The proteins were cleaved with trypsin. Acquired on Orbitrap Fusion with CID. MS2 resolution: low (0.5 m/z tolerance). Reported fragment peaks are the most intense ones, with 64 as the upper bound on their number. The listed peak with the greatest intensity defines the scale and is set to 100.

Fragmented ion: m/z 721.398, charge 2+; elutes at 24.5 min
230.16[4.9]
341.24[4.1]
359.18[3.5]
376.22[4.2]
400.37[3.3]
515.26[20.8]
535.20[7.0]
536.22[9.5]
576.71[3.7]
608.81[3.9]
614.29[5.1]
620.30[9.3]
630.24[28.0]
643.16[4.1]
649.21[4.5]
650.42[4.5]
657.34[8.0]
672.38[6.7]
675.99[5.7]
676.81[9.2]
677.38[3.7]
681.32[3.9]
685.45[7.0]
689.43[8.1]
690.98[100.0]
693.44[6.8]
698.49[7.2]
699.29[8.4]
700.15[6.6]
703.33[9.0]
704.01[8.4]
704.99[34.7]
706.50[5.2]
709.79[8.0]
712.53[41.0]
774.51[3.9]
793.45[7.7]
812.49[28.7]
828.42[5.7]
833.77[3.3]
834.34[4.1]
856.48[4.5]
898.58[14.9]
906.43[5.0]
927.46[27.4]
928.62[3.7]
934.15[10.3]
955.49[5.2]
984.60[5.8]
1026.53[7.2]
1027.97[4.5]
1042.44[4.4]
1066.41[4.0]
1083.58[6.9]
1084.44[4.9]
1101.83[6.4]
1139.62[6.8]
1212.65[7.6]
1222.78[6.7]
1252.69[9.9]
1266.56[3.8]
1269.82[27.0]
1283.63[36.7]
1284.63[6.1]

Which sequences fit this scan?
{"(tmt)-GLDDYIC(cam)K(tmt)": "firm, 99%"}

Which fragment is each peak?
| m/z | ion |
|---|---|
| 359.18 | y1-NH3 |
| 376.22 | y1 |
| 400.37 | b2 |
| 515.26 | b3 |
| 536.22 | y2 |
| 630.24 | b4 |
| 649.21 | y3 |
| 712.53 | precursor-H2O++ |
| 793.45 | b5 |
| 812.49 | y4 |
| 906.43 | b6 |
| 927.46 | y5 |
| 928.62 | y5 isotope |
| 1042.44 | y6 |
| 1066.41 | b7 |

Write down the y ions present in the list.
y1, y2, y3, y4, y5 and y6.